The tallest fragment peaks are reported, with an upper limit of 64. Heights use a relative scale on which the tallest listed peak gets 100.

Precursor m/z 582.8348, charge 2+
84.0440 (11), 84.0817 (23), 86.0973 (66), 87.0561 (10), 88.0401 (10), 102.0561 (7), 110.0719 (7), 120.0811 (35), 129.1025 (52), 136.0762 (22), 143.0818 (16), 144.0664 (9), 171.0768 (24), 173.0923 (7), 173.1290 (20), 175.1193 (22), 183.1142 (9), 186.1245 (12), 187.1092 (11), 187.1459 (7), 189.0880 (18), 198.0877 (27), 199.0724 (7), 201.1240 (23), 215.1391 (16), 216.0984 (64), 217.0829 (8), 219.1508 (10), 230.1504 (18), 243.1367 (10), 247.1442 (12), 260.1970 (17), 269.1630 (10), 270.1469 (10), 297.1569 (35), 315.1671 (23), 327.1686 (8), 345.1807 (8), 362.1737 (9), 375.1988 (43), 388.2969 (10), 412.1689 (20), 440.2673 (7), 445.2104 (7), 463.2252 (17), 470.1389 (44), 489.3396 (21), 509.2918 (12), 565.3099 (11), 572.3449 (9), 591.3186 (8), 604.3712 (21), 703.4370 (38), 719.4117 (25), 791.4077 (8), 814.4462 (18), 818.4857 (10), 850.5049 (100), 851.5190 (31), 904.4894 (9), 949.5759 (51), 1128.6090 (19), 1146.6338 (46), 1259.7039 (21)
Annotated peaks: 260.1970 [y2 +KL]; 388.2969 [y3 +K]; 489.3396 [y4 +T]; 604.3712 [y5 +D]; 703.4370 [y6 +V]; 850.5049 [y7 +F]; 949.5759 [y8 +V]; 216.0984 [b2 +NT]; 315.1671 [b3 +V]; 198.0877 [b2-H2O]; 199.0724 [b2-NH3]; 297.1569 [b3-H2O]; 445.2104 [b4-NH3]; 87.0561 [a1]; 173.1290 [TV-CO internal]; 183.1142 [TV-H2O internal]; 189.0880 [DT-CO internal]; 201.1240 [TV internal]; 217.0829 [DT internal]; 219.1508 [VF-CO internal]; 230.1504 [TK internal]; 247.1442 [VF internal]; 327.1686 [DTK-H2O internal]; 345.1807 [DTK internal]; 362.1737 [FVD internal]; 84.0817 [imm K-NH3]; 86.0973 [imm L/I]; 88.0401 [imm D]; 120.0811 [imm F]
Putative peptide: NTVFVDTKKL
Confidence: firm, 99%
Other contenders: n/a
Formula: C53H89N13O16
Error: +0.0 ppm
Matched intensity: 54%
Bond coverage: 7 of 9
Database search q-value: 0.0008
Protein match: Oxysterol-binding protein-related protein 9 (OSBPL9, Q96SU4)
Order not fixed by the main ion series: N1-T2, K9-L10

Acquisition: Sample origin: Homo sapiens. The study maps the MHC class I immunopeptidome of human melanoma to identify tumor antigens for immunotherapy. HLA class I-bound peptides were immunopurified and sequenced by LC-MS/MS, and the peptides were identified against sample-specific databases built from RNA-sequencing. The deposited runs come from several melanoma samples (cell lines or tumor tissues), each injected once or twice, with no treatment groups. The sample: extract: MHC class I immunoprecipitated peptides. Protease treatment was omitted before the peptides were measured. Data acquired on orbitrap.